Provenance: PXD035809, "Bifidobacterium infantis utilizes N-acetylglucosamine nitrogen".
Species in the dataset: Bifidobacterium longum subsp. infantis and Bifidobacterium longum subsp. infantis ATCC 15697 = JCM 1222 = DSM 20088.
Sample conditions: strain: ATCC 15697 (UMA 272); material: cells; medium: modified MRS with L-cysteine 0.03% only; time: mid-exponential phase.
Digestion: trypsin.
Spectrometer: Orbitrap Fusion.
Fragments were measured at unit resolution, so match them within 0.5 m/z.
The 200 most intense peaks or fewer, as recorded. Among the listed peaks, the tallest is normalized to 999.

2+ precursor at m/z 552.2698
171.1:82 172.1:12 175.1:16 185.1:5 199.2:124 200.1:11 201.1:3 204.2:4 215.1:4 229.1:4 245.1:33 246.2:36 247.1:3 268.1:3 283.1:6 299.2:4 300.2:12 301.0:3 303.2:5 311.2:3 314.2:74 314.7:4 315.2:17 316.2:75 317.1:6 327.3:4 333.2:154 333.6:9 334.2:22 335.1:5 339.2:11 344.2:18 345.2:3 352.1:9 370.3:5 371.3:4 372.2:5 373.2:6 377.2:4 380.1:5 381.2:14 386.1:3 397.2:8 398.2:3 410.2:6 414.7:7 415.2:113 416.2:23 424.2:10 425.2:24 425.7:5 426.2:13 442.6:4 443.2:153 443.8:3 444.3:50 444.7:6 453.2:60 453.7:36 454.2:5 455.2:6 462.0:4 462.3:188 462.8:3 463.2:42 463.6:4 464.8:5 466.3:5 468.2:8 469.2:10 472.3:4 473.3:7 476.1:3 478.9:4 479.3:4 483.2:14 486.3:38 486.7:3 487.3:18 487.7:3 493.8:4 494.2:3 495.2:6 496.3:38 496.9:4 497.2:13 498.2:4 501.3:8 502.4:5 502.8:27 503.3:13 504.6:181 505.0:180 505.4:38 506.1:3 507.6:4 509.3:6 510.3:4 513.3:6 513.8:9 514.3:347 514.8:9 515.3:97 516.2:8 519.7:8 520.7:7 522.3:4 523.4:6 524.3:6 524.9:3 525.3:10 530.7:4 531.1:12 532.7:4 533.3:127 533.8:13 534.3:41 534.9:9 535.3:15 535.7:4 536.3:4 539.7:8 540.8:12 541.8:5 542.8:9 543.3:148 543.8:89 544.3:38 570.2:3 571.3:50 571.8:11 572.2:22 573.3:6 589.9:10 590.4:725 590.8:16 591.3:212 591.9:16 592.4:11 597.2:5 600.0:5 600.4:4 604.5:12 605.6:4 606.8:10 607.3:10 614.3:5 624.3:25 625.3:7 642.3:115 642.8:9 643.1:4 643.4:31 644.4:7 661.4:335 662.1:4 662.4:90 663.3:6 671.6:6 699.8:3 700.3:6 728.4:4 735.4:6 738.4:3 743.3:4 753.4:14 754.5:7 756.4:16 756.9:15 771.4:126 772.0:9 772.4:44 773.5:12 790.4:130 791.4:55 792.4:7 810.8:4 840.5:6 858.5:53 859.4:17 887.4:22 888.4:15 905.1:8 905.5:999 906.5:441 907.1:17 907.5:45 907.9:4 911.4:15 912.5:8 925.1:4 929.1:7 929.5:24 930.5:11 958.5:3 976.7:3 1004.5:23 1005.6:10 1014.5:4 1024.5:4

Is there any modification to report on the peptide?
None to report.

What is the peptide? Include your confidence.
VVDEAGAESAR, very high, 99%

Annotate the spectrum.
y2 (246.2), y3 (333.2), y4 (462.3), y5 (533.3), y6 (590.4), y7 (661.4), y8 (790.4), y9 (905.5), y9++ (453.2), y10 (1004.5), y10++ (502.8), b2 (199.2), b3 (314.2), b4 (443.2), b5 (514.3), b6 (571.3), b7 (642.3), b8 (771.4), b9 (858.5), b10 (929.5), y3-NH3 (316.2), y9-H2O (887.4), b4-H2O (425.2), b5-H2O (496.3), b7-H2O (624.3), a2 (171.1), a4 (415.2), a5 (486.3), b7-H2O isotope (625.3), y8 isotope (791.4), b9 isotope (859.4), y9-H2O isotope (888.4), y9 isotope (906.5), b10 isotope (930.5), y10 isotope (1005.6)

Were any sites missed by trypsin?
Zero.

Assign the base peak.
Peak at m/z 905.5, assigned y9: the last 9 residues (DEAGAESAR), charge 1+.

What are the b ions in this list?
b2, b3, b4, b5, b6, b7, b8, b9 and b10.